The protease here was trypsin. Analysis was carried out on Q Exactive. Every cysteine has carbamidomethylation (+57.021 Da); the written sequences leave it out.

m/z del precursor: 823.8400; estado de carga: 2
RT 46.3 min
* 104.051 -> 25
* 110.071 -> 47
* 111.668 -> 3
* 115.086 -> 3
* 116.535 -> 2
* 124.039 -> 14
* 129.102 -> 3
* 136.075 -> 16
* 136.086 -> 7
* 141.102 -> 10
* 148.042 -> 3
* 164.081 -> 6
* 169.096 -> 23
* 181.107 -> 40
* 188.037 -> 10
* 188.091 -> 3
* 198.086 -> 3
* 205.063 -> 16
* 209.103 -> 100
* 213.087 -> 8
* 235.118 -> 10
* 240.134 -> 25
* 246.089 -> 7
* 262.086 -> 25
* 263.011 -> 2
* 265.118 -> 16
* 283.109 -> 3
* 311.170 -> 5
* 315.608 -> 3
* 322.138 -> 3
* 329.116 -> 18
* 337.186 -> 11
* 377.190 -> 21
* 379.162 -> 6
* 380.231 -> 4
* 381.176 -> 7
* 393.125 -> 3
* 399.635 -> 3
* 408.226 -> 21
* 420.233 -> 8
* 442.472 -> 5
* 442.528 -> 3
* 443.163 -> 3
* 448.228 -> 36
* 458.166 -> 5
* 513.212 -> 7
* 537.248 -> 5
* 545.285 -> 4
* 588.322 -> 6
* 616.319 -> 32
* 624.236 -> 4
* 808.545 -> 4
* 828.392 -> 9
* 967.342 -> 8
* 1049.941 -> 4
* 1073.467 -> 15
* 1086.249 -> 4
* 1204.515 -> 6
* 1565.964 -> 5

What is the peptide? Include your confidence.
HAPAAPAPDMGGMGGM[+15.9949]Y 99%

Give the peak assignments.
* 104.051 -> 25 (Imm-M)
* 110.071 -> 47 (Imm-H)
* 111.668 -> 3 (none)
* 115.086 -> 3 (none)
* 116.535 -> 2 (none)
* 124.039 -> 14 (none)
* 129.102 -> 3 (none)
* 136.075 -> 16 (Imm-Y)
* 136.086 -> 7 (none)
* 141.102 -> 10 (int. AP-28)
* 148.042 -> 3 (none)
* 164.081 -> 6 (none)
* 169.096 -> 23 (int. AP)
* 181.107 -> 40 (a2)
* 188.037 -> 10 (none)
* 188.091 -> 3 (none)
* 198.086 -> 3 (none)
* 205.063 -> 16 (int. GM[+15.9949])
* 209.103 -> 100 (b2)
* 213.087 -> 8 (int. PD)
* 235.118 -> 10 (none)
* 240.134 -> 25 (int. APA)
* 246.089 -> 7 (int. MGG)
* 262.086 -> 25 (int. GGM[+15.9949])
* 263.011 -> 2 (none)
* 265.118 -> 16 (y2-64)
* 283.109 -> 3 (none)
* 311.170 -> 5 (int. APAA)
* 315.608 -> 3 (none)
* 322.138 -> 3 (y3-64)
* 329.116 -> 18 (y2)
* 337.186 -> 11 (int. PAAP)
* 377.190 -> 21 (b4)
* 379.162 -> 6 (y4-64)
* 380.231 -> 4 (none)
* 381.176 -> 7 (int. PAPD)
* 393.125 -> 3 (int. MGGM[+15.9949])
* 399.635 -> 3 (none)
* 408.226 -> 21 (int. PAAPA)
* 420.233 -> 8 (a5)
* 442.472 -> 5 (none)
* 442.528 -> 3 (none)
* 443.163 -> 3 (y4)
* 448.228 -> 36 (b5)
* 458.166 -> 5 (int. PDMGG)
* 513.212 -> 7 (none)
* 537.248 -> 5 (b12^2+)
* 545.285 -> 4 (b6)
* 588.322 -> 6 (a7)
* 616.319 -> 32 (b7)
* 624.236 -> 4 (none)
* 808.545 -> 4 (none)
* 828.392 -> 9 (b9)
* 967.342 -> 8 (none)
* 1049.941 -> 4 (none)
* 1073.467 -> 15 (b12)
* 1086.249 -> 4 (none)
* 1204.515 -> 6 (b13)
* 1565.964 -> 5 (none)

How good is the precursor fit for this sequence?
The error is -2.0 ppm relative to the theoretical m/z of 823.8416.

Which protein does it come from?
Chaperonin GroEL (groEL, A0AA87TFM2, Treponema medium), residues 528 to 544.

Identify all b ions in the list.
b2, b4, b5, b6, b7, b9, b12 and b13.

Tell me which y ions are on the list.
y2 and y4.